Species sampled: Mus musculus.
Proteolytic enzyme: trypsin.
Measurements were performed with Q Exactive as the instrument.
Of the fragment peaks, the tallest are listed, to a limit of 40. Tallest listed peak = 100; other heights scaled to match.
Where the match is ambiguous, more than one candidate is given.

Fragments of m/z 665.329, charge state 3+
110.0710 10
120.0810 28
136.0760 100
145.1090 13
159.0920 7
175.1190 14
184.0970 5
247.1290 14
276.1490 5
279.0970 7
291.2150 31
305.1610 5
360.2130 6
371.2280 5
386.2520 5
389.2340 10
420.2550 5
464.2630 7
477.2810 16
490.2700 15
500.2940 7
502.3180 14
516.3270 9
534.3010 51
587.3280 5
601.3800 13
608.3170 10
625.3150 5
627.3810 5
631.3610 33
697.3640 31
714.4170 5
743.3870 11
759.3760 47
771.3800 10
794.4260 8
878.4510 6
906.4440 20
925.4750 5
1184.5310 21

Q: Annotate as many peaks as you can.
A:
- immonium Y, 136.0760
- y4, 534.3010
- b6, 759.3760
- y1, 291.2150
- y5, 697.3640
- immonium F, 120.0810
- b9, 1184.5310
- b7, 906.4440
- y3, 477.2810
- tag ion, 145.1090
- int(YD), 279.0970
- b3, 500.2940
- a7, 878.4510
- y7, 925.4750
- b2, 386.2520
- y2, 420.2550
- b4, 587.3280

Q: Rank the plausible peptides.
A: [+144.1021]-IQNSGDFYDLYGGEK[+144.1021] [99%]

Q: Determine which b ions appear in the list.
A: b2, b3, b4, b6, b7 and b9.

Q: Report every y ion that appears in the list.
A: y1, y2, y3, y4, y5 and y7.